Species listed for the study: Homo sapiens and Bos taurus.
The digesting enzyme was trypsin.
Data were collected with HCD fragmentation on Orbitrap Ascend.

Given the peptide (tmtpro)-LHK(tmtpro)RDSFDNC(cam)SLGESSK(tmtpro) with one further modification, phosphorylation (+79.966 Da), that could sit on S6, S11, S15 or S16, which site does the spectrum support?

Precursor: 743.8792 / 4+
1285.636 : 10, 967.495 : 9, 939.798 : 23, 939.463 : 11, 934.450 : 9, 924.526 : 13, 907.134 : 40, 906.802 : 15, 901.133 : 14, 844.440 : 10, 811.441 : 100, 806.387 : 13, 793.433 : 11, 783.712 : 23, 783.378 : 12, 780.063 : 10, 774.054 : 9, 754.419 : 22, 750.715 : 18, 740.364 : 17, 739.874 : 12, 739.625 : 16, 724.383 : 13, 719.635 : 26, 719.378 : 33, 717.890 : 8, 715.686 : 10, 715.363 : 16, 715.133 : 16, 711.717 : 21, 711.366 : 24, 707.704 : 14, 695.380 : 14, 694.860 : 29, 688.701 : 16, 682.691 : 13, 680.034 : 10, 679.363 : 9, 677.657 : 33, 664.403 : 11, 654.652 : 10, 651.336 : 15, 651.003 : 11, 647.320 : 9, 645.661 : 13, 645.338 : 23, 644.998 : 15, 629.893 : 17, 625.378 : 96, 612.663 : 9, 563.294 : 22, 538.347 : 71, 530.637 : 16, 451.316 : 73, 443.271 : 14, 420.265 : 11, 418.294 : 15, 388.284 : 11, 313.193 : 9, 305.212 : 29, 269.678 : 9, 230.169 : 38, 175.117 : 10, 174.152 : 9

The peptide is (tmtpro)-LHK(tmtpro)RDS(ph)FDNC(cam)SLGESSK(tmtpro); the site is S6. For b_8+++ at 563.294, b_10+++ at 654.652 and b_8++ at 844.440, S6 gives a match and placement on S11 gives none. The evidence from y_3 at 625.378, y_4 at 754.419 and y_5 at 811.441 fits S6 and not S15. y_2 at 538.347, y_3 at 625.378 and y_5 at 811.441: consistent with S6, not with S16.

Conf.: secure, 98%
Fragment matches:
451.316	y_1
538.347	y_2
269.678	y_2++
625.378	y_3
313.193	y_3++
754.419	y_4
811.441	y_5
924.526	y_6
1285.636	y_9
418.294	b_1
629.893	b_5++
420.265	b_5+++
844.440	b_8++
563.294	b_8+++
654.652	b_10+++
740.364	b_13+++
783.378	b_14+++
793.433	y_5-H2O
664.403	b_6-H3PO4++
719.378	precursor-H3PO4++++
739.625	precursor-NH3++++
305.212	intact tag
719.635	precursor-H3PO4++++ 13C
739.874	precursor-NH3++++ 13C
783.712	b_14+++ 13C